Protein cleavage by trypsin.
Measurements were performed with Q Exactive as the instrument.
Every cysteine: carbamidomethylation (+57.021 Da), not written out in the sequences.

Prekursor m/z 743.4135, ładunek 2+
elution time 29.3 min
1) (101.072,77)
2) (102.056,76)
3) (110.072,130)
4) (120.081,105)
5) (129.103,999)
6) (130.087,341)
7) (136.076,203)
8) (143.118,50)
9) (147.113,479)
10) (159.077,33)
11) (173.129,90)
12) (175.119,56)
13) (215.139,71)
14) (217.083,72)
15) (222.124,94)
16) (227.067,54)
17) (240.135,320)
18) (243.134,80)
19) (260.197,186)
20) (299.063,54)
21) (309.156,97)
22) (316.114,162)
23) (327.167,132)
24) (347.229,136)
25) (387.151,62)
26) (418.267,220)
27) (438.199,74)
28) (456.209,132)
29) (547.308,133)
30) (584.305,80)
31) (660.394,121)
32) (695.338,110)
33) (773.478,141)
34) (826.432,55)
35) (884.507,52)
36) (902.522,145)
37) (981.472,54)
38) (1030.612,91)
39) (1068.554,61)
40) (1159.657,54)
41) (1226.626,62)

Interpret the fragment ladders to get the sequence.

A neutral mass of 1484.812 Da follows from the precursor at m/z 743.4135 with charge 2+.

y ladder, starting at 19.018 for water plus a proton, read from the C-terminus:
y1 147.113: +128.095 = K
y2 260.197: +113.084 = L/I
y3 347.229: +87.032 = S
y4 418.267: +71.038 = A
y5 547.308: +129.041 = E
y6 660.394: +113.086 = L/I
y7 773.478: +113.084 = L/I
y8 902.522: +129.044 = E
y9 1030.612: +128.090 = K
y10 1159.657: +129.045 = E
The last y ion falls 326.16 short of MH+, which corresponds to a gap, left open

The b series goes from the N-terminus, and its starting value is a proton (1.007):
b 240.135: +239.128 = a gap, left open
b 327.167: +87.032 = S
b 456.209: +129.042 = E
b 584.305: +128.096 = K
b 826.432: +242.127 = a gap that may be E + L/I, or K + N (this step gives no order)
b 1068.554: +242.122 = a gap that may be E + L/I, or K + N (this step gives no order)
b 1226.626: +158.072 = a gap that may be A + S, or G + T (this step gives no order)
Gap between the last b ion and the whole peptide (MH+, less water): 241.18 = a gap that may be K + L/I (this step gives no order)

The steps fix <gap 239.128>SEKELLEASLK, where a mass stands for residues that they leave open. Read L as L or I.

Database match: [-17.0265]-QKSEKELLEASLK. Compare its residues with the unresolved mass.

239.128 = [-17.0265]-QK (calculated 239.127)
Its calculated mass is 1484.809 Da, and the precursor gives 1484.812.

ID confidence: 0.99
Ion assignments:
101.072 → immonium Q
102.056 → immonium E
129.103 → y1-H2O
130.087 → y1-NH3
147.113 → y1
159.077 → internal-AS
215.139 → internal-EL-CO
217.083 → internal-SE
222.124 → b2-H2O
240.135 → b2
243.134 → internal-EL
260.197 → y2
309.156 → b3-H2O
327.167 → b3
347.229 → y3
418.267 → y4
438.199 → b4-H2O
456.209 → b4
547.308 → y5
584.305 → b5
660.394 → y6
695.338 → b6-H2O
773.478 → y7
826.432 → b7
884.507 → y8-H2O
902.522 → y8
1030.612 → y9
1068.554 → b9
1159.657 → y10
1226.626 → b11